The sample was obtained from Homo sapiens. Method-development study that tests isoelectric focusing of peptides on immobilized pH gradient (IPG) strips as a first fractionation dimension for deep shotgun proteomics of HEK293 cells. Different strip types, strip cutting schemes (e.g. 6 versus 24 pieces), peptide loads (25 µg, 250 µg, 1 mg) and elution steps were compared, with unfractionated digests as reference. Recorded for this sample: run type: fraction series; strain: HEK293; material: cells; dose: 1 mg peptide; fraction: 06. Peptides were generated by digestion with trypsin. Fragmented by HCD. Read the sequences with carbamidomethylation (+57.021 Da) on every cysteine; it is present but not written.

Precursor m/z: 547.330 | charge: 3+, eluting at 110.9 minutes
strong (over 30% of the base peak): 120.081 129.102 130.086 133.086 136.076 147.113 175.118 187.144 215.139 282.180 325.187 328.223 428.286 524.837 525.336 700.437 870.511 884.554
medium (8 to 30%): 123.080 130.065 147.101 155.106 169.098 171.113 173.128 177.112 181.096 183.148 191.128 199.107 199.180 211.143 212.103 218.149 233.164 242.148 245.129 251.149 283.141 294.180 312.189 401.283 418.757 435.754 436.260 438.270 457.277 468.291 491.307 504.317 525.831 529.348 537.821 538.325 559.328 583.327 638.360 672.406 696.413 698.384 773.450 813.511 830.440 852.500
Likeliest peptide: TIIIQTVPTLMPLAK selected as M+1
Conf.: medium, 80%
Alternatives: TIIIQ(+0.98)TVPTLMPLAK - very low, 10%
Taxon: Homo sapiens | Precursor neutral mass: 1638.968 Da (M+1 peak)
Peaks accounted for, assuming the first: 129.102 [y1-H2O], 130.086 [y1-NH3], 147.113 [y1], 187.144 [a2], 215.139 [b2], 218.149 [y2], 282.180 [int. PLA], 294.180 [int. PTL-H2O], 312.189 [int. PTL], 328.223 [b3], 428.286 [y4], 435.754 [y8^2], 436.260 [y8^2 13C], 559.328 [y5], 672.406 [y6], 773.450 [y7], 852.500 [y8-H2O], 870.511 [y8]